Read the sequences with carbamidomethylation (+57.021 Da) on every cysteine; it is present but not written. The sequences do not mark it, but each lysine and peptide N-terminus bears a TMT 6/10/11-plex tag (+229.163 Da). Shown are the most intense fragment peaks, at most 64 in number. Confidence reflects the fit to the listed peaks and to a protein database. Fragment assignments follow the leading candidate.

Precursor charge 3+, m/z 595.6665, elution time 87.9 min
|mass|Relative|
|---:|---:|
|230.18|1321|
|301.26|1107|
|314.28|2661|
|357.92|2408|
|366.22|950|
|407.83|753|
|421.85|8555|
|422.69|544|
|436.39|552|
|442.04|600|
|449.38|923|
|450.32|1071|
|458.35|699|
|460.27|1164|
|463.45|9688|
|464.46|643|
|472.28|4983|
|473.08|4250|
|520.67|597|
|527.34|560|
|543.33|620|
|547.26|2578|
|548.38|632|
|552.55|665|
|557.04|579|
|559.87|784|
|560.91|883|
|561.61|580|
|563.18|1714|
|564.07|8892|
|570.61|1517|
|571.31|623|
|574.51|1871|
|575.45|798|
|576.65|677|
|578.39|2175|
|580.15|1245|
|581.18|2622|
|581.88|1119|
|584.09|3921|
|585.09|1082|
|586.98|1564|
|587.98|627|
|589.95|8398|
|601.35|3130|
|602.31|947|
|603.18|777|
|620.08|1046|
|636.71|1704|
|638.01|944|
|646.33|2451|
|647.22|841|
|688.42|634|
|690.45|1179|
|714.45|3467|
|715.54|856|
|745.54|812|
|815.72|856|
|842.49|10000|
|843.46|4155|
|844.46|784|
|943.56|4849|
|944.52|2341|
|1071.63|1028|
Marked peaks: 460.27: y4 | 547.26: y5 +S | 646.33: y6 +V | 745.54: y7 +V | 1071.63: y10 +QTP | 601.35: b3 +FSH | 301.26: b3++ | 714.45: b4 +I | 357.92: b4++ | 520.67: b7++ +QTP | 570.61: b8++ +V | 620.08: b9++ +V | 527.34: y10-H2O++ | 436.39: a2 | 421.85: y8++ or b5++ | 463.45: y9-H2O++ or b6-H2O++ | 472.28: y9++ or b6++ | 842.49: y8 or b5 | 943.56: y9 or b6 | 589.95: prec-H2O+++ | 548.38: y5 iso1 | 602.31: b3 iso1 | 647.22: y6 iso1 | 715.54: b4 iso1
Match: FSHIQTPVVSSTPR [99%]
Molecular formula: C77[13C]4H130N21[15N]O23; Calculated mass: 1783.9784 Da; Precursor error: -0.4 ppm; Intensity explained: 54%; Cleavages seen: 6 of 13; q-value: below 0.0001

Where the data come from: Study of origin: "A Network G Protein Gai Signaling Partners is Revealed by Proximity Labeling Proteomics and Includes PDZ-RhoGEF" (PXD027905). Sampled organism(s): Homo sapiens. Digestion protease: trypsin. MS2 spectra: CID, acquired on Orbitrap Fusion. Fragments were measured at unit resolution, so match them within 0.5 m/z.